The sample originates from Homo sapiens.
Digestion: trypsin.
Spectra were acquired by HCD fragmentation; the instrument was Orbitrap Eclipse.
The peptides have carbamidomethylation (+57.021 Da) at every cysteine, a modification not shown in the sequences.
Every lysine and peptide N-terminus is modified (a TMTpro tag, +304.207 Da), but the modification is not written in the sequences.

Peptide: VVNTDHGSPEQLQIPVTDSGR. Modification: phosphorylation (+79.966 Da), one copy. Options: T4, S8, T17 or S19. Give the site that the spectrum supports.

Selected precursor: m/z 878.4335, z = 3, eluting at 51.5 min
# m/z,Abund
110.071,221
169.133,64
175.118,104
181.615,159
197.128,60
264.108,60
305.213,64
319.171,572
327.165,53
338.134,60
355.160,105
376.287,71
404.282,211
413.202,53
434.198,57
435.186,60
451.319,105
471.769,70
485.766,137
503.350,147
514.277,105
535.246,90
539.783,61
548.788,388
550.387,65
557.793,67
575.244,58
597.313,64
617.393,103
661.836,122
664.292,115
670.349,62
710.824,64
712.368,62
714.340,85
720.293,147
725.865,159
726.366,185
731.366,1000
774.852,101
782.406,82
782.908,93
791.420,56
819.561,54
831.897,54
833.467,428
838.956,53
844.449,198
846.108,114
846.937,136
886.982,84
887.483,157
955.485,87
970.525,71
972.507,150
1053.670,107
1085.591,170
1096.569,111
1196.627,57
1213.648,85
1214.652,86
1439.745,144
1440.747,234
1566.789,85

Fits S8, not T4: b6++ at 485.766, b7++ at 514.277 and b5 at 833.467. y7 at 731.366, y8 at 844.449 and y10 at 1085.591 will fit S8 but will not fit T17. The modification must be on S8, not on S19, to fit y3 at 319.171, y7 at 731.366 and y8 at 844.449. The modification is assigned to S8: VVNTDHGS[Phospho]PEQLQIPVTDSGR.

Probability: 0.99
Annotation: 731.37 y7 | 319.17 y3 | 833.47 b5 | 548.79 b8-H3PO4++ | 1440.75 y13 M+1 | 110.07 H immonium | 404.28 b1 | 844.45 y8 | 726.37 b11-H3PO4++ M+1 | 1085.59 y10 | 725.87 b11-H3PO4++ | 972.51 y9 | 503.35 b2 | 1439.75 y13 | 485.77 b6++ | 661.84 b10-H3PO4++ | 1096.57 b8-H3PO4 | 514.28 b7++ | 355.16 int. PEQ | 175.12 y1 | 617.39 b3 | 774.85 b11++ | 782.91 b12-H3PO4++ M+1 | 535.25 y5 | 955.49 y9-NH3 | 1214.65 y11 M+1 | 714.34 y7-NH3 | 1213.65 y11 | 782.41 b12-H3PO4++ | 970.53 b6 | 376.29 a1 | 305.21 tag ion | 597.31 b9-H3PO4++ | 169.13 int. PV-CO | 710.82 b10++ | 197.13 int. PV | 1196.63 y11-NH3 | 434.20 y4 | 413.20 int. PVTD